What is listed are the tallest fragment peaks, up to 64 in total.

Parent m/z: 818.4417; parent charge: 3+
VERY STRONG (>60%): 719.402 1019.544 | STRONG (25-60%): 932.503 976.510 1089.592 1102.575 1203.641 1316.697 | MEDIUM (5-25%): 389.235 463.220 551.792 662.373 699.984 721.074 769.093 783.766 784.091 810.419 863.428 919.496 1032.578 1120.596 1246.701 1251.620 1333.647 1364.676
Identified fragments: 389.235 [y3], 662.373 [y6], 719.402 [y7], 932.503 [y9], 1019.544 [y10], 1120.596 [y11], 1251.620 [y12], 463.220 [b4], 863.428 [b7], 976.510 [b8], 1089.592 [b9], 1102.575 [y11-H2O], 551.792 [y11-H2O++], 1316.697 [b11-NH3]
Plausible peptides: {"TVDFK(+57.02)NTLLIMTSNVGSSVIEK": "60%", "(+57.02)-TVDFKNTLLIMTSNVGSSVIEK": "10%"}
The fragments leave the site open.
Measured neutral mass: 2452.303 Da

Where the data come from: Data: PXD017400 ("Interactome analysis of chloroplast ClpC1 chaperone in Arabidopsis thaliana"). The sample was prepared from Arabidopsis thaliana. Sample details: material: rosette leaf, StrepTactin affinity eluate. Enzyme: trypsin. The peptides were measured on Q Exactive.